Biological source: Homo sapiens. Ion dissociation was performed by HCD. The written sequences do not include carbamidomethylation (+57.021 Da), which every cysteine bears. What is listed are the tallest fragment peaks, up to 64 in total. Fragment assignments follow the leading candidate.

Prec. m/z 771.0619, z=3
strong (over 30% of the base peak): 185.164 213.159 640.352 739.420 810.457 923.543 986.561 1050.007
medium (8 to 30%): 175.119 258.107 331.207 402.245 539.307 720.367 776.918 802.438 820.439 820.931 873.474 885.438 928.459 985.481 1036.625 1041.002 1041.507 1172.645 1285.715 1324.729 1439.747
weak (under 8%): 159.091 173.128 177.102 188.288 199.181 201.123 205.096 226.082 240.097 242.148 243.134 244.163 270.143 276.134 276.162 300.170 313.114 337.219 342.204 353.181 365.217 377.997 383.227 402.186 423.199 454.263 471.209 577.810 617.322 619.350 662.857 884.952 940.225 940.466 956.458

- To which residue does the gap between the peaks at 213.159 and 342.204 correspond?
  Here the gap is 129.045, a match for glutamate (E) with its residue mass of 129.043.

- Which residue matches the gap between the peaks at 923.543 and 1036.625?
  It works out to 113.082, which fits leucine or isoleucine (L/I) (residue mass 113.084).

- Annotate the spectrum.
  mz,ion
173.128,int(SL-CO)
175.119,y1
185.164,a2
201.123,int(SL)
213.159,b2
242.148,int(QL)
243.134,int(IE)
331.207,y3
342.204,b3
402.245,y4
539.307,y5
640.352,y6
662.857,y12^2
720.367,y13^2
739.420,y7
776.918,y14^2
810.457,y8
820.439,y15^2
884.952,y16^2
923.543,y9
928.459,y17^2
985.481,y18^2
1036.625,y10
1041.002,y19-H2O^2
1041.507,y19-NH3^2
1050.007,y19^2
1324.729,y12
1439.747,y13

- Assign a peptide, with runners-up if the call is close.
  VIENSESLDCQLLAVTHAGVR - 99%